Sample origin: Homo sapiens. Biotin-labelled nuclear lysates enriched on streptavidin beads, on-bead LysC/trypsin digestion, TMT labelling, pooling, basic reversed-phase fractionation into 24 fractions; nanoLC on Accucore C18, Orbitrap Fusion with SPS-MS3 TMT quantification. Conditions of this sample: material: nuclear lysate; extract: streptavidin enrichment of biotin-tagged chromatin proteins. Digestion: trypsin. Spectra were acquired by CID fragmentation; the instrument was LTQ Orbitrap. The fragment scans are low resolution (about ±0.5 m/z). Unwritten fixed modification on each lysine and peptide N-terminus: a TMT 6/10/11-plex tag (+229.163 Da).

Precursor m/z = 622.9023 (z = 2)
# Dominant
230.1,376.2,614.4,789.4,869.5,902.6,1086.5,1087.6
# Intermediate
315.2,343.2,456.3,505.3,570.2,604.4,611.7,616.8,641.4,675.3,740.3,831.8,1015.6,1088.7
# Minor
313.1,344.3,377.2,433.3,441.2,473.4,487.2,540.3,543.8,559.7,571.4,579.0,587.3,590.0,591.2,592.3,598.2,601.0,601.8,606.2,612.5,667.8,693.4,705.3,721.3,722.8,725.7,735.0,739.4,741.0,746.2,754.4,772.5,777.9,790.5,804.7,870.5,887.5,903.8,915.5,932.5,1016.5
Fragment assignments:
315.2 → a_1
343.2 → b_1
376.2 → y_1
377.2 → y_1 M+1
456.3 → b_2
487.2 → y_2-H2O
505.3 → y_2
570.2 → b_3
571.4 → b_3 M+1
604.4 → y_3
641.4 → b_4
675.3 → y_4
740.3 → b_5
789.4 → y_5
790.5 → y_5 M+1
869.5 → b_6
870.5 → b_6 M+1
902.6 → y_6
903.8 → y_6 M+1
Possible identities:
1. IINAVEK (high)
Monoisotopic mass: 1243.7906 Da
Error: -0.4 ppm
Matched intensity: 49%
Backbone bonds with an ion: 6 of 6
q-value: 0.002
Organism: Homo sapiens
Residues whose order the peaks leave open: none